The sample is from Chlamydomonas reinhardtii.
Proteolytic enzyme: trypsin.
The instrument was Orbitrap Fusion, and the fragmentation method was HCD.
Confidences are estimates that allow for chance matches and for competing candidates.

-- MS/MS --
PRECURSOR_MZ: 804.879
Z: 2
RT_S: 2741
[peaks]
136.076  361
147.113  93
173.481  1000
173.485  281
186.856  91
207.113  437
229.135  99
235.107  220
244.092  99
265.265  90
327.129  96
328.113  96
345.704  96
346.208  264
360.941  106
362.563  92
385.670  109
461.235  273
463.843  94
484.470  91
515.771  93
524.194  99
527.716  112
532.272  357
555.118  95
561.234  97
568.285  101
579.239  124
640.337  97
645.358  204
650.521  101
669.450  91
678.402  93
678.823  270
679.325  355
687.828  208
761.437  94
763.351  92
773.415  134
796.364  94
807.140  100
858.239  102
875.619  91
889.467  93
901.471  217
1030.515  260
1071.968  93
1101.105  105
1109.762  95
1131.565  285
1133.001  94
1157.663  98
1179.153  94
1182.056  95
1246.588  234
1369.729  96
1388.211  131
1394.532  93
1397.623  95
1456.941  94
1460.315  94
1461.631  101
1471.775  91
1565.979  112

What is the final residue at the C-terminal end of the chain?
That is lysine (K).

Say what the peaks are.
  147.113 y1 +K
  346.208 y3 +AQ
  461.235 y4 +D
  532.272 y5 +A
  645.358 y6 +L
  773.415 y7 +Q
  901.471 y8 +Q
  1030.515 y9 +E
  1131.565 y10 +T
  1246.588 y11 +D
  687.828 y12^2 +Q
  235.107 b2 +AY
  579.239 b5 +QDT
  678.823 y12-H2O^2
  561.234 b5-H2O
  207.113 a2
  796.364 parent-NH3^2
  244.092 int. QD
  136.076 Imm-Y
  679.325 y12-H2O^2 isotope

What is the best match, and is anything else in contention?
AYQDTEQQLADAQK, confident, 99%

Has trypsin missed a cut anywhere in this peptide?
There are none.

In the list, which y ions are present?
y1, y3, y4, y5, y6, y7, y8, y9, y10, y11 and y12.

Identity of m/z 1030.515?
That peak, m/z 1030.515, is y9: the last 9 residues (EQQLADAQK), charge 1+.